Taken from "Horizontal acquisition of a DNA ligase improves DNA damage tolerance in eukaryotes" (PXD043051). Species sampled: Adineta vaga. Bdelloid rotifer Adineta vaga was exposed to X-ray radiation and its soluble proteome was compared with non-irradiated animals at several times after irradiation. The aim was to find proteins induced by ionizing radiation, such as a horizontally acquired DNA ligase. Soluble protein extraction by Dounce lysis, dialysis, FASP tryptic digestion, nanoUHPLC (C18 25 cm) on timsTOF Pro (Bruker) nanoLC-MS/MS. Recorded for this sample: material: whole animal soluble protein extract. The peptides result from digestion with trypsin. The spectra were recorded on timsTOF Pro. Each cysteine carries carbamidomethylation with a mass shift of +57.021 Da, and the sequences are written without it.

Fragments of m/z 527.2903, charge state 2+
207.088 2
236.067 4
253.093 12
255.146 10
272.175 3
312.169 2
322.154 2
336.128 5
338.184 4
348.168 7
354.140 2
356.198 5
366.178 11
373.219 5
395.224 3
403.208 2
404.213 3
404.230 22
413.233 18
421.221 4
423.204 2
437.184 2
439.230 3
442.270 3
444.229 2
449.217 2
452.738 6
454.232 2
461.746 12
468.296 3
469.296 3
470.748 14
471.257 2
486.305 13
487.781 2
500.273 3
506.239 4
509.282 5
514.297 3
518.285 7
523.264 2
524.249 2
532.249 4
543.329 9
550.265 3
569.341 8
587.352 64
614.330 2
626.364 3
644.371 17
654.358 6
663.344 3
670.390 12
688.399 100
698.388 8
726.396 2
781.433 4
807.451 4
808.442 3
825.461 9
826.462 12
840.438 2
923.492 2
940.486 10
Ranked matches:
1. IDHTTLTPR, probability 99%
Modified residues: none | Chemical formula: C45H76N14O15 | Calculated mass: 1052.5615 Da | Precursor mass error: +4.4 ppm | Backbone bonds with an ion: 7 of 8 | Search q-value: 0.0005 | Order not fixed by the main ion series: P8-R9
Peak assignments: 688.399 [y6], 587.352 [y5], 404.230 [y7-H2O^2], 413.233 [y7^2], 470.748 [y8^2], 486.305 [y4], 670.390 [y6-H2O], 253.093 [internal-DH], 461.746 [y8-H2O^2], 366.178 [b3], 940.486 [y8], 255.146 [y2-NH3], 825.461 [y7], 569.341 [y5-H2O], 348.168 [b3-H2O], 518.285 [precursor-H2O^2], 373.219 [y3], 336.128 [internal-DHT-H2O], 338.184 [a3], 807.451 [y7-H2O], 272.175 [y2], 550.265 [b5-H2O], 663.344 [b6-H2O], 468.296 [y4-H2O], 449.217 [b4-H2O], 354.140 [internal-DHT]